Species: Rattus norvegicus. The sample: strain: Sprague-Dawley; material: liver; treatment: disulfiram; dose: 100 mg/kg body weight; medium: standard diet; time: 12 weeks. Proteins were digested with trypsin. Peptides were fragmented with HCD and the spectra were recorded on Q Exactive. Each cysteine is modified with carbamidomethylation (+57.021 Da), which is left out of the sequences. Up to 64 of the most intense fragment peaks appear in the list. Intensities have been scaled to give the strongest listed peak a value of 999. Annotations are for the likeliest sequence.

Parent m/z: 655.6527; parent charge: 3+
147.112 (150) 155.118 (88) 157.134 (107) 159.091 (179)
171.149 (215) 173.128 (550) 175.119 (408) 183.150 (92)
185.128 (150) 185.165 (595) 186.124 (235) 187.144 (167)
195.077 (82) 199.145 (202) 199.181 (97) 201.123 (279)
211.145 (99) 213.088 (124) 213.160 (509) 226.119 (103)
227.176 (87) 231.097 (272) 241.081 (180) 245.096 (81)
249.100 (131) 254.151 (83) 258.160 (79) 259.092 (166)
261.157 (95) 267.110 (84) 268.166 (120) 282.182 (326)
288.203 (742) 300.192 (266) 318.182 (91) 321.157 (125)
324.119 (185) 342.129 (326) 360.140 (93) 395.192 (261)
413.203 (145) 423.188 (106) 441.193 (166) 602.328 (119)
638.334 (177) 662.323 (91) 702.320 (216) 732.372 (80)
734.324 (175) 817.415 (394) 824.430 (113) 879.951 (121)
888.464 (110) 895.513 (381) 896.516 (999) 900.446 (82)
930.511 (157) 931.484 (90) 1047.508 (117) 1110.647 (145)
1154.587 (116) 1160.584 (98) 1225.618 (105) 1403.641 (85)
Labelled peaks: 147.112 y(1) | 159.091 W immonium | 185.165 a(2) | 213.160 b(2) | 702.320 y(11)-64^2 | 734.324 y(11)^2 | 1403.641 y(11)-64
Peptide call: VLVWPM[Oxidation]EYSHWM[Oxidation]NIK, probability 0.50; alternatively VLVWPM[Oxidation]EYSHWM[Oxidation]NLK, probability 0.10
I/L variants: identical fragment masses.
Likely interfering peptide: EETVLATVQALHTASHLSQQADLR/4 at m/z 655.34, with 175.119 y(1) | 259.092 b(2) | 288.203 y(2) | 360.140 b(3) | 602.328 y(5) | 817.415 y(7) | 1154.587 y(10)